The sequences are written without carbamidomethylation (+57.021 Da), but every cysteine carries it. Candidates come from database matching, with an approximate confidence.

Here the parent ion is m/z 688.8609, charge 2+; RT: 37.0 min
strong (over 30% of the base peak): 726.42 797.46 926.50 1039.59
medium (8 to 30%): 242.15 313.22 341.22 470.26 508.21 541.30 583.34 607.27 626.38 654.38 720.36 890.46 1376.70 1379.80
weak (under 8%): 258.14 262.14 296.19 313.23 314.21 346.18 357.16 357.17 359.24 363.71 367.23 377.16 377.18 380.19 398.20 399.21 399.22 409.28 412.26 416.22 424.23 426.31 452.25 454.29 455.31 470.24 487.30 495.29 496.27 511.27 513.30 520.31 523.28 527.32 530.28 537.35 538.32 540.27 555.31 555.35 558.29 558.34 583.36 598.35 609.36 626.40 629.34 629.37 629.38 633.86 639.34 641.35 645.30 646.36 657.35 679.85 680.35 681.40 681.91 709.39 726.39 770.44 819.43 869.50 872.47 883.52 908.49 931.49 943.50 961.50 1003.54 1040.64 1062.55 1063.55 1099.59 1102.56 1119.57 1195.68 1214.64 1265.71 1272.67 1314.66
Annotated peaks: 508.21: y4, 1376.70: parent, 720.36: y6, 890.46: y8, 607.27: y5, 961.50: y9, 657.35: b8, 680.35: parent-NH3 2+, 558.29: b7, 1119.57: y11, 770.44: b9, 819.43: y7, 679.85: parent-H2O 2+, 377.16: y3, 639.34: b8-H2O, 262.14: y2, 869.50: b10, 1272.67: y13-NH3, 1214.64: y12-H2O, 540.27: b7-H2O, 258.14: b3, 1102.56: y11-NH3, 398.20: b5-H2O, 1062.55: y10, 943.50: y9-H2O, 416.22: b5
Putative peptide: SGLGTAAVIVMDKD
Conf.: high
PTMs: none; Mass error: +4.0 ppm; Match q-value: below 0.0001; Protein's organism: Caulobacter vibrioides; Observed mass: 1375.707 Da; Order taken from the database: S1-L3, K13-D14

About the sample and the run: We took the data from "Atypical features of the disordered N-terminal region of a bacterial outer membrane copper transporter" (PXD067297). Species sampled: Caulobacter vibrioides NA1000. Recorded for this sample: strain: NA1000; medium: PYE. Cleavage enzyme: trypsin. For these measurements the instrument was timsTOF Pro.